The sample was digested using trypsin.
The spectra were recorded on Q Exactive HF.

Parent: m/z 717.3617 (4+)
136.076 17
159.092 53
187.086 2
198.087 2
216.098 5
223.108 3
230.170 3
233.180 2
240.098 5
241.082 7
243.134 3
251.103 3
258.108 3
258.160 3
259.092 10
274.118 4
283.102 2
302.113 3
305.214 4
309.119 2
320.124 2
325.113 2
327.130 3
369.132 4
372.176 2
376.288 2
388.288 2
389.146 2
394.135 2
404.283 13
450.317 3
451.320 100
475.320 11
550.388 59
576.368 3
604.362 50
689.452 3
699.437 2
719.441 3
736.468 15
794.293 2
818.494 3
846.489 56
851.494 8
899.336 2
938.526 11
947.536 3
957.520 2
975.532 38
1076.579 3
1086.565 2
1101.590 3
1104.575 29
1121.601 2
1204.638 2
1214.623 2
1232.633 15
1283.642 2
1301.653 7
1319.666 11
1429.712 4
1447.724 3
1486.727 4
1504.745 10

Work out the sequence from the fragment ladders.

The 4+ precursor ion, m/z 717.3617, has neutral mass 2865.418 Da.

y ions, from the C-terminus, starting at water plus a proton (19.018):
y1 451.320: +432.302 = K(+304.21)
y2 550.388: +99.068 = V
y3 736.468: +186.080 = W
y4 851.494: +115.026 = D
y5 938.526: +87.032 = S
y6 1101.590: +163.064 = Y
Difference between MH+ and the last y ion: 1764.83 = an unresolved gap

b ions read from the N-terminal end; the starting point is a proton (1.007):
b1 404.283: +403.276 = V with the terminal +304.21
b2 475.320: +71.037 = A
b3 604.362: +129.042 = E
b5 846.489: +242.127 = a mass that would fit E + L/I
b6 975.532: +129.043 = E
b7 1104.575: +129.043 = E
b8 1232.633: +128.058 = Q
b9 1319.666: +87.033 = S
b10 1447.724: +128.058 = Q
b11 1504.745: +57.021 = G

Given the precursor mass, the b ion at 1504.745 and the y ion at 1101.590 break bonds that are 261.10 apart: a mass that would fit C(+57.02) + T, or F + N, or M(+15.99) + N

Combined: [TMTpro]-VAE(242.127 Da)EEQSQG(261.10 Da)YSDWVK[TMTpro]. These steps give only the mass of each gap.

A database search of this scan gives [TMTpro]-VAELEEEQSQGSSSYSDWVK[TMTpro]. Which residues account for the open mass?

- LE: calculated 242.127, observed 242.127
- SSS: calculated 261.096, observed 261.10
Total: 2865.417 Da calculated, 2865.418 Da from the precursor.

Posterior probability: 0.99
Peak assignments: y1 at 451.320, y2 at 550.388, b5 at 846.489, imm W at 159.092, b3 at 604.362, b6 at 975.532, b7 at 1104.575, imm Y at 136.076, b8 at 1232.633, y3 at 736.468, b1 at 404.283, b9 at 1319.666, y5 at 938.526, b2 at 475.320, b11 at 1504.745, internal EE at 259.092, y4 at 851.494, b9-H2O at 1301.653, internal EE-H2O at 241.082, internal EQ-H2O at 240.098, internal QS at 216.098, b10-H2O at 1429.712, intact tag at 305.214, b11-H2O at 1486.727, internal DW-CO at 274.118, internal DW at 302.113, a6 at 947.536, b10 at 1447.724, internal SY-CO at 223.108, a5 at 818.494, internal EQ at 258.108, internal EL at 243.134, y6 at 1101.590, a7 at 1076.579, y3-NH3 at 719.441, a3 at 576.368, internal SY at 251.103, b6-H2O at 957.520, internal SDW at 389.146, a8 at 1204.638, a1 at 376.288, b4-H2O at 699.437, internal QS-H2O at 198.087, b7-H2O at 1086.565, b8-H2O at 1214.623, internal ELE at 372.176